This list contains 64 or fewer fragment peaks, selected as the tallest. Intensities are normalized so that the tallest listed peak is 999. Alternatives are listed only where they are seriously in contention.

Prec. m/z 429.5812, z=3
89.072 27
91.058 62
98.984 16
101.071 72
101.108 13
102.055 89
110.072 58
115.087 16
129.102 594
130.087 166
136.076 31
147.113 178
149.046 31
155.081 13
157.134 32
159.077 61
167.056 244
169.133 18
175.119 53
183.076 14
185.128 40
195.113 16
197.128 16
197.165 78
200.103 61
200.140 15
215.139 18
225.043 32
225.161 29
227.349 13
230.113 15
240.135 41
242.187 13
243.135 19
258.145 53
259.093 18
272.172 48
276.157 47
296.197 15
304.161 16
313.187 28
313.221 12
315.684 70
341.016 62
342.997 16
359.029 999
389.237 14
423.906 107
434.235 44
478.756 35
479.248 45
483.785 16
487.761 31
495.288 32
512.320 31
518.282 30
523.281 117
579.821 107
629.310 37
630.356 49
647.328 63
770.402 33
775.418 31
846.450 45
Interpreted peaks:
129.102 → y1-H2O
147.113 → y1
130.087 → y1-NH3
523.281 → y9(2+)
423.906 → parent-NH3(3+)
579.821 → y10(2+)
102.055 → imm(E)
101.071 → imm(Q)
647.328 → y5
258.145 → y2-H2O
276.157 → y2
846.450 → y7
479.248 → y8-NH3(2+)
629.310 → y5-H2O
478.756 → y8-H2O(2+)
495.288 → b5-NH3
487.761 → y8(2+)
775.418 → y6
512.320 → b5
518.282 → y4
225.161 → b2-NH3
313.187 → internal-LAQ
296.197 → b3-NH3
389.237 → y3
242.187 → b2
101.108 → a1
313.221 → b3
Best candidate: KLAQAKEELEK
Confidence: 0.99
Chemical formula: C56H99N15O19; Error: -1.9 ppm; Share of listed intensity explained: 46%; Bond coverage: 10 of 10; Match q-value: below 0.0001; Order not fixed by the main ion series: none

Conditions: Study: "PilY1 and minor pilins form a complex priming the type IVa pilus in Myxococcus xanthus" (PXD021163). The material is from Myxococcus xanthus DK 1622. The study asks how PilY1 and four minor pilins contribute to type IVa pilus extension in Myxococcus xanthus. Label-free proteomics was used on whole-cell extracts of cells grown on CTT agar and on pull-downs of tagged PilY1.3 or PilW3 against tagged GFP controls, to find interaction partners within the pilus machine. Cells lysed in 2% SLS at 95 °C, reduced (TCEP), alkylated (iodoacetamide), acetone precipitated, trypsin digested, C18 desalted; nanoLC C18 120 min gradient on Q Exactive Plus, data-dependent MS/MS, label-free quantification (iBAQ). Sample details: strain: DK1622 derivative. Protein cleavage by trypsin.